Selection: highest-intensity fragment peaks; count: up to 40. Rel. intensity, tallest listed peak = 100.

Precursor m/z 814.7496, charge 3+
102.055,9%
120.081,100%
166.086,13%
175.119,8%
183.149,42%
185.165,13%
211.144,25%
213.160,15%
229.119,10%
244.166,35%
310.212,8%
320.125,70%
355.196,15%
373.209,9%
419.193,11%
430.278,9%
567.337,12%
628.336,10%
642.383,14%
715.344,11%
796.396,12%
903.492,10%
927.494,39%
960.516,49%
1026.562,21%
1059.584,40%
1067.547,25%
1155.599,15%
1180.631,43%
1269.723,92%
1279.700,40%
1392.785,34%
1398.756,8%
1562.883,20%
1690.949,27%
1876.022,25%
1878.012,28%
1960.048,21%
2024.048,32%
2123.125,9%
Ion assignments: y1 at 175.119; y4 at 430.278; y5 at 567.337; y9 at 1067.547; y10 at 1180.631; y11 at 1279.700; y12 at 1392.785; y14 at 1562.883; y16 at 1690.949; y19 at 2024.048; y20 at 2123.125; b3 at 320.125; b4 at 419.193; y19-CH4SO at 1960.048; y22-NH3^2+ at 1155.599; internal IV-CO at 185.165; internal IV at 213.160; imm(E) at 102.055; imm(F) at 120.081
Best match: DGFVM[Oxidation]GEGAGIIVLEELEHALAR - 99%
Modified residues: oxidation on M5
Mass error: +0.4 ppm
Explained intensity: 50%
Backbone bonds with an ion: 11 of 22
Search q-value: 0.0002
Protein: 3-oxoacyl-[acyl-carrier-protein] synthase 2 (fabF, O34340)
Residues: 227-249

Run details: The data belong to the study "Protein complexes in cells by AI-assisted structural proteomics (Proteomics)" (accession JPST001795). The sample was sourced from Bacillus subtilis subsp. subtilis str. 168. Conditions of this sample: strain: 168. The enzyme used for digestion was trypsin. Source instrument: Q Exactive.